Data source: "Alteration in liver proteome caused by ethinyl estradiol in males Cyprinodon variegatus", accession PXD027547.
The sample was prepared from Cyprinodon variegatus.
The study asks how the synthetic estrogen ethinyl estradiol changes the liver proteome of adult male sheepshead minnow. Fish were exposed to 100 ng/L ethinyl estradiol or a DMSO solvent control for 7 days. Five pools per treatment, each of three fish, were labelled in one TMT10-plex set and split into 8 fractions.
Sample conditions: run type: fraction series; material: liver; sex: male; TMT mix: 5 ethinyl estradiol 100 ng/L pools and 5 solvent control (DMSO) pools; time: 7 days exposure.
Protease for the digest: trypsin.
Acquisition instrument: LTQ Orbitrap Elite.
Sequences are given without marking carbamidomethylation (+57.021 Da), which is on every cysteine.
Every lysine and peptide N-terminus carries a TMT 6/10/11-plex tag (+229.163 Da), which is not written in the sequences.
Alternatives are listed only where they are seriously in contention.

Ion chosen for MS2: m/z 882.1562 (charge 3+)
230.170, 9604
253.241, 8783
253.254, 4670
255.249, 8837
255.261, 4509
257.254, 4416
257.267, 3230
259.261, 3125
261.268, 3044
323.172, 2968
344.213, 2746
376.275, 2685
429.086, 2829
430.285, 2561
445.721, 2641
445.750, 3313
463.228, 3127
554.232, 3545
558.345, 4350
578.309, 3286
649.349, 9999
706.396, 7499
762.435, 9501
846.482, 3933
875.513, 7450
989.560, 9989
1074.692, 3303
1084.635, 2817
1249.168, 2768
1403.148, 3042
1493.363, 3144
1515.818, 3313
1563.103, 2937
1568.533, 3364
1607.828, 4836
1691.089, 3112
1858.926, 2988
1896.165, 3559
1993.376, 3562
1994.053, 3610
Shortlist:
  NFSAIINPPQACILAVGGSEK: 90%
PTMs: only the fixed ones
Mass error: +0.3 ppm
Backbone bonds with an ion: 8 of 20
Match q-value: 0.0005
From protein: Acetyltransferase component of pyruvate dehydrogenase complex (A0A3Q2CYJ8)
Residues: 561-581
Order not fixed by the main ion series: F2-S3, P8-V16, G17-E20
Ion assignments:
230.170, 9604 (tag ion)
253.241, 8783 (?)
253.254, 4670 (?)
255.249, 8837 (?)
255.261, 4509 (?)
257.254, 4416 (?)
257.267, 3230 (?)
259.261, 3125 (?)
261.268, 3044 (?)
323.172, 2968 (int PPQ)
344.213, 2746 (b1)
376.275, 2685 (y1)
429.086, 2829 (?)
430.285, 2561 (?)
445.721, 2641 (?)
445.750, 3313 (?)
463.228, 3127 (?)
554.232, 3545 (?)
558.345, 4350 (?)
578.309, 3286 (b3)
649.349, 9999 (b4)
706.396, 7499 (y5)
762.435, 9501 (b5)
846.482, 3933 (?)
875.513, 7450 (b6)
989.560, 9989 (b7)
1074.692, 3303 (?)
1084.635, 2817 (?)
1249.168, 2768 (?)
1403.148, 3042 (?)
1493.363, 3144 (?)
1515.818, 3313 (?)
1563.103, 2937 (?)
1568.533, 3364 (?)
1607.828, 4836 (?)
1691.089, 3112 (?)
1858.926, 2988 (?)
1896.165, 3559 (?)
1993.376, 3562 (?)
1994.053, 3610 (?)